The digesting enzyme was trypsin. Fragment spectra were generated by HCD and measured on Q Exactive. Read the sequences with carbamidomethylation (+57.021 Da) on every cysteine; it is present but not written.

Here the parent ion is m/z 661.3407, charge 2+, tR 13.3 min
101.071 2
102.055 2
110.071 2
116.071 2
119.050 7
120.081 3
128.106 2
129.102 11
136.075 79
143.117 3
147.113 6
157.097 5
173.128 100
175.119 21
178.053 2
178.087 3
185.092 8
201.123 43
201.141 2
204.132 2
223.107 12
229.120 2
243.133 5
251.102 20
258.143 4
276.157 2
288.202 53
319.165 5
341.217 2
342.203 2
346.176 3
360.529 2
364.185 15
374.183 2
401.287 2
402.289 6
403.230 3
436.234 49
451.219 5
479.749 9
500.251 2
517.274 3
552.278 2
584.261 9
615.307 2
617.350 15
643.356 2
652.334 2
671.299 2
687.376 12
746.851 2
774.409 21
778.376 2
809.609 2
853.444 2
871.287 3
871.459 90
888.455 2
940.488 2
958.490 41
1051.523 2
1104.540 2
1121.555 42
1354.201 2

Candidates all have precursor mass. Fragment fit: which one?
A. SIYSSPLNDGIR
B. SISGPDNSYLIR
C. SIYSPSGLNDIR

Answer: C

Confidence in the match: high
Fragment annotation:
173.13	a2
871.46	y8
136.08	imm(Y)
288.20	y2
436.23	y8^2+
201.12	b2
1121.56	y10
958.49	y9
175.12	y1
774.41	y7
251.10	internal YS
364.19	b3
687.38	y6
223.11	internal YS-28
584.26	internal PSGLND
479.75	y9^2+
185.09	internal SP
157.10	internal SP-28
451.22	b4
258.14	internal SGL
517.27	y4
403.23	y3
346.18	b3-18
552.28	y10-18^2+
652.33	prec-18^2+
853.44	y8-18
229.12	internal DI
940.49	y9-18